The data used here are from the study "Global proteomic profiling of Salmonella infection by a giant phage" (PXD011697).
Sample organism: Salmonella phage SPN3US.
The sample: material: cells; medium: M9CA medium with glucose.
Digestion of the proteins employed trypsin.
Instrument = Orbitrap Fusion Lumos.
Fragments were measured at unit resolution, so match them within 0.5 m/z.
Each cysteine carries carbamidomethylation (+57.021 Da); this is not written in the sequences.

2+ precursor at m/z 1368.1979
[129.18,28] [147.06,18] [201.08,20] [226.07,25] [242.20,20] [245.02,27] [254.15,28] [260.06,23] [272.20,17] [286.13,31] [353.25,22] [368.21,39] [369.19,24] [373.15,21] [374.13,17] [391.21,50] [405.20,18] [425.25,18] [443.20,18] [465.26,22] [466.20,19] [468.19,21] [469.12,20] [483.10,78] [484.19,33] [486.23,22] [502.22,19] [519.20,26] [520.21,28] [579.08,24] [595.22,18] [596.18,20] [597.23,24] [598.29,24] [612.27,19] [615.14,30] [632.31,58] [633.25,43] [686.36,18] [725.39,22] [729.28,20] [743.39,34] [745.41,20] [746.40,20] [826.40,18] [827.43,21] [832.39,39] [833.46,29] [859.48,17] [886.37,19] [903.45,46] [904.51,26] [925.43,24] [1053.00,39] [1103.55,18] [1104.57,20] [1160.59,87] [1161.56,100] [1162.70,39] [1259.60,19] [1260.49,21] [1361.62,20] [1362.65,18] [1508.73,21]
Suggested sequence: EASTDEPGVNDLFTVGTVASILQMLK (secure, 99%)
Mods: none
Monoisotopic mass: 2734.3735 Da
Error: +2.8 ppm
Explained intensity: 34%
Bonds covered: 12 of 25
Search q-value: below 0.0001
Peak identities:
ion	m/z
y1	147.06
y3	391.21
y4	519.20
y5	632.31
y6	745.41
y7	832.39
y8	903.45
y10	1103.55
y11	1160.59
y12	1259.60
y17++	925.43
b2	201.08
b9	886.37
y2-H2O	242.20
y3-H2O	373.15
y4-NH3	502.22
b5-H2O	486.23
b6-H2O	615.14
a3 or y2	260.06
y8 iso1	904.51